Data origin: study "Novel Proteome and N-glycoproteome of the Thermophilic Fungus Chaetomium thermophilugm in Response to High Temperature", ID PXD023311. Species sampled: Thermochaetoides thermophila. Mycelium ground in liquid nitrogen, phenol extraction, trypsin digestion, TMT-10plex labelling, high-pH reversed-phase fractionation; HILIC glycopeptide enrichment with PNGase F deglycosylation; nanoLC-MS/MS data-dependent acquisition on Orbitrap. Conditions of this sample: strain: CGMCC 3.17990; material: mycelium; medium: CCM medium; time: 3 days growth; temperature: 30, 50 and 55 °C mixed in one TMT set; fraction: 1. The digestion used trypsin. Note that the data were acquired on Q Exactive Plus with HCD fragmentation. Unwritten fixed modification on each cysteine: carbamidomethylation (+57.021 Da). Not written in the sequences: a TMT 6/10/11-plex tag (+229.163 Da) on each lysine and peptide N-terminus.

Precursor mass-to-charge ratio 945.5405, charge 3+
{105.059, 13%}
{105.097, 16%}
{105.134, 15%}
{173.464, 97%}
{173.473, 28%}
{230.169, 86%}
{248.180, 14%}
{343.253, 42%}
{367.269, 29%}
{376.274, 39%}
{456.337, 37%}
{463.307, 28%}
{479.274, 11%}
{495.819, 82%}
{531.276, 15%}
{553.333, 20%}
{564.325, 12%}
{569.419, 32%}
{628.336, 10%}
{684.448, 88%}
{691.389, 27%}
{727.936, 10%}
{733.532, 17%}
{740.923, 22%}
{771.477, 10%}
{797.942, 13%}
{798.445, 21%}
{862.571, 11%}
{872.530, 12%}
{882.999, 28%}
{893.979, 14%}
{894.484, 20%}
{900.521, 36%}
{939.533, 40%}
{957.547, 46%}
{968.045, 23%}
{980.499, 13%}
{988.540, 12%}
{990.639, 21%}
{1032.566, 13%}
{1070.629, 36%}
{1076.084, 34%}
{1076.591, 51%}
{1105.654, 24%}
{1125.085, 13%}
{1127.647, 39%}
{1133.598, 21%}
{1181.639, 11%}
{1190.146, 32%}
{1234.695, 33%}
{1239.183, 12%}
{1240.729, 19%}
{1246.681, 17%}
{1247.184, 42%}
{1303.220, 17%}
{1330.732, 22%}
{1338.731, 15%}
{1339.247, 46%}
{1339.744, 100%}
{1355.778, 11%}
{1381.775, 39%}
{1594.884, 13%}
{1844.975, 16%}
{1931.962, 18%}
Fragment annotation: {"684.448": "b4+", "230.169": "whole tag", "495.819": "y4++", "1076.591": "y15++ iso1", "957.547": "b7+", "343.253": "b1+", "1247.184": "y18++ iso1", "939.533": "y12++", "376.274": "y1+", "1127.647": "b9+", "1381.775": "y7+", "456.337": "b2+", "1070.629": "b8+", "900.521": "b6+", "1076.084": "y15++", "1234.695": "y6+", "569.419": "b3+", "1190.146": "y17++", "367.269": "y2++", "882.999": "y11++", "691.389": "y7++", "1105.654": "y5+", "968.045": "y13++", "740.923": "y8++", "990.639": "y4+", "1133.598": "y16++", "798.445": "y9++ iso1", "553.333": "y5++", "1240.729": "b10+", "1246.681": "y18++", "733.532": "y2+", "1844.975": "b15+", "1594.884": "y9+", "797.942": "y9++", "1032.566": "y14++", "1125.085": "y16-NH3++", "872.530": "a6+", "862.571": "y3+", "1181.639": "y17-NH3++", "771.477": "b5+"}
Potential peptides:
  LLLDSEGLGLNVFEDQEKK (prob. 99%)
Modified residues: only the fixed ones
Theoretical neutral mass: 2833.6046 Da
Error: -1.7 ppm
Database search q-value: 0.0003
Protein: Prohibitin (CTHT_0057460, G0SCJ5)
Protein positions: 290-308
Organism: Chaetomium thermophilum
Observed mass: 2833.600 Da
Order not fixed by the main ion series: none